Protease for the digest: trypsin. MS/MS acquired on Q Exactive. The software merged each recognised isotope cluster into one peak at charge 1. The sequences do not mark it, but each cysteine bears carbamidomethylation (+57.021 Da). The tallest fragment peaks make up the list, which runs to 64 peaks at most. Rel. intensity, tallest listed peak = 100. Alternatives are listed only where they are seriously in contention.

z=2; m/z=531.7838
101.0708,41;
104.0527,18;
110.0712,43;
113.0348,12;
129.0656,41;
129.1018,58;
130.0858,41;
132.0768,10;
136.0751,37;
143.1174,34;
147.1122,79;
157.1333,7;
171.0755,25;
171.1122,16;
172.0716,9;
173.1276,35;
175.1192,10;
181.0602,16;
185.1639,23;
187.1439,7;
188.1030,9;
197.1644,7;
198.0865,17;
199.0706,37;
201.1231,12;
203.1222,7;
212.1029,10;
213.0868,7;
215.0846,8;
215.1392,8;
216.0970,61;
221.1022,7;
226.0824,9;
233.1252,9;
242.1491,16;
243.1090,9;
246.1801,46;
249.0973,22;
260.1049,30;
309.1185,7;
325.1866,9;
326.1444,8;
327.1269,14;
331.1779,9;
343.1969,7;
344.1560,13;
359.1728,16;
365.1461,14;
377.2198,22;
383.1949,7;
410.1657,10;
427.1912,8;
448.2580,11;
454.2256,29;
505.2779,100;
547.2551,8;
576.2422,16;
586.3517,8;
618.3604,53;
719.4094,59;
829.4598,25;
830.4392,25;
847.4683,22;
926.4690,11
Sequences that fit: {"TNQTIGAMVK": "almost certain"}
Theoretical neutral mass: 1061.5539 Da; Cleavages seen: 8 of 9; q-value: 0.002; Neutral mass: 1061.553 Da; Order not fixed by the main ion series: T1-N2
Peak annotations:
ion	m/z
y1 +K	147.1122
y2 +V	246.1801
y3 +M	377.2198
y4 +A	448.2580
y5 +G	505.2779
y6 +I	618.3604
y7 +T	719.4094
y8 +Q	847.4683
b2 +TN	216.0970
b3 +Q	344.1560
y1-18	129.1018
y1-17	130.0858
y8-18	829.4598
y8-17	830.4392
b2-18	198.0865
b2-17	199.0706
b3-18	326.1444
b3-17	327.1269
b4-18	427.1912
a2	188.1030
internal GA	129.0656
internal IG-28	143.1174
internal IG	171.1122
internal TI-28	187.1439
internal TI	215.1392
internal IGA	242.1491
internal NQ	243.1090
internal GAM	260.1049
internal QTI-18	325.1866
internal QTI	343.1969
internal GAMV	359.1728
imm Q	101.0708
imm M	104.0527